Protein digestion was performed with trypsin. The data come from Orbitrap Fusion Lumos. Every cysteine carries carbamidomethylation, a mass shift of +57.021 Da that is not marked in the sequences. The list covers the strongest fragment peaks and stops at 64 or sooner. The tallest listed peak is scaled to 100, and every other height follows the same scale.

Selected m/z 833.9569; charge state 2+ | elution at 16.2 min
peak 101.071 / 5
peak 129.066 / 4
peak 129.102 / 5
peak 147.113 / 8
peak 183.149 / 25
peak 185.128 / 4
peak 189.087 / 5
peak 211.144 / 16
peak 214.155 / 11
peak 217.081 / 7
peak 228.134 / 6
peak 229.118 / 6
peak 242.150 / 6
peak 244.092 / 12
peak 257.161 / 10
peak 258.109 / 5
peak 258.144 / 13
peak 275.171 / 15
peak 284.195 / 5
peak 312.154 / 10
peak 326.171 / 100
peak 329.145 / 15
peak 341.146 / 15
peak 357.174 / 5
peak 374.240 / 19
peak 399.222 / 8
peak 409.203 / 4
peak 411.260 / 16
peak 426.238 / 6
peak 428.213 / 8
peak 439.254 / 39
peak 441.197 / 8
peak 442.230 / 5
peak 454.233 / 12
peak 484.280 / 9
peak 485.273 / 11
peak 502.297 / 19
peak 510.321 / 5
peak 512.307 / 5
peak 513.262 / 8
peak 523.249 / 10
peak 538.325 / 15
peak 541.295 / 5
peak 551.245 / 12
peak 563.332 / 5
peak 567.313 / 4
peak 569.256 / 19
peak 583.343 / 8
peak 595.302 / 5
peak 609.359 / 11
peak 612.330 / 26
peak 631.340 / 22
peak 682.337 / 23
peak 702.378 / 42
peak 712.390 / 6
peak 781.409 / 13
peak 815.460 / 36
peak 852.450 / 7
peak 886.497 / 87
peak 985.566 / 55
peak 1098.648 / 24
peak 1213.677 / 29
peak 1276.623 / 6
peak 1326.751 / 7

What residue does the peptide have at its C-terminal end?
Lysine (K).

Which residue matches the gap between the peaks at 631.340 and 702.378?
A gap of 71.038 fits alanine (A), residue mass 71.037.

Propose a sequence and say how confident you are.
AGDPLDLVALAEQVQK
P(correct): 99%
Other contenders: none found

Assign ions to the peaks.
101.071	a2+
129.066	b2+
129.102	y1-H2O+
147.113	y1+
183.149	PL-CO internal
185.128	AL internal
211.144	PL internal
228.134	QV internal
229.118	LD internal
244.092	b3+
257.161	y2-H2O+
258.109	EQ internal
258.144	y2-NH3+
275.171	y2+
284.195	LVA internal
326.171	DPL internal
329.145	AEQ internal
341.146	b4+
357.174	EQV internal
374.240	y3+
399.222	DLVA internal
428.213	AEQV internal
439.254	PLDL internal
441.197	DPLD internal
442.230	LAEQ internal
454.233	b5+
484.280	y9-H2O++
485.273	y4-NH3+
502.297	y4+
538.325	PLDLV internal
551.245	b6-H2O+
569.256	b6+
609.359	PLDLVA internal
631.340	y5+
682.337	b7+
702.378	y6+
781.409	b8+
815.460	y7+
852.450	b9+
886.497	y8+
985.566	y9+
1098.648	y10+
1213.677	y11+
1326.751	y12+

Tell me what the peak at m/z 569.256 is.
Peak at m/z 569.256, assigned b6+: the first 6 residues (AGDPLD), charge 1+.